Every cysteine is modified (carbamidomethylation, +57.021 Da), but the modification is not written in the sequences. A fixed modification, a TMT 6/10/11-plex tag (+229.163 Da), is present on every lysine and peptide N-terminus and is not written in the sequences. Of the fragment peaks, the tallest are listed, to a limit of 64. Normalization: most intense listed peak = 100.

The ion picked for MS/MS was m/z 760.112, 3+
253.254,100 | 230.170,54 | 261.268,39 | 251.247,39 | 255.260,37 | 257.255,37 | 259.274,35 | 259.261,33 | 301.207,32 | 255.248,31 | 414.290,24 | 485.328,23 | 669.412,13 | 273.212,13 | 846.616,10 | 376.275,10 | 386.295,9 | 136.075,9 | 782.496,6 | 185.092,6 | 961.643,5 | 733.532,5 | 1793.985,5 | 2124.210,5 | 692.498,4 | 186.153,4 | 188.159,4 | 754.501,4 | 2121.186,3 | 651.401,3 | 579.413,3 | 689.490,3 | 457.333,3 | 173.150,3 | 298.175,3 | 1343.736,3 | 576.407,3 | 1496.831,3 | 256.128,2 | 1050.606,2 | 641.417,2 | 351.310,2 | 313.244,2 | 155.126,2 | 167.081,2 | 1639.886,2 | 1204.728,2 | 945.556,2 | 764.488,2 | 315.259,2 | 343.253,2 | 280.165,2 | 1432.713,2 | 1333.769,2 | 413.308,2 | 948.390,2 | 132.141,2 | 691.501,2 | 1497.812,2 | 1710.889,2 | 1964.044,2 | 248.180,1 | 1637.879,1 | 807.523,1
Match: AIAPSIYENEDIKK
Match probability: 99%
Modified residues: only the fixed ones
Calculated mass: 2277.3189 Da
Share of listed intensity explained: 37%
Bonds covered: 11 of 13
Observed mass: 2277.314 Da
Residues the ladder does not order: P4-S5, N9-E10
Assignments:
376.275 y1
733.532 y2
846.616 y3
961.643 y4
1204.728 y6
1333.769 y7
1496.831 y8
1793.985 y11
301.207 b1
414.290 b2
485.328 b3
669.412 b5
782.496 b6
945.556 b7
1432.713 b11
651.401 b5-H2O
764.488 b6-H2O
273.212 a1
386.295 a2
457.333 a3
641.417 a5
754.501 a6
256.128 int APS
280.165 int PSI-H2O
298.175 int PSI
136.075 imm(Y)
230.170 intact tag

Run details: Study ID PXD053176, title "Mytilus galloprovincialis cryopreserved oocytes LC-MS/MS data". The sample is from Mytilus galloprovincialis. The sample: material: oocytes; multiplexed conditions: seawater control, DMSO 1.5 M, ethylene glycol 1.5 M, each cryoprotectant with flash freezing or monitored slow freezing; fraction: 5. Digestion was done with trypsin. MS/MS acquired on LTQ Orbitrap Elite.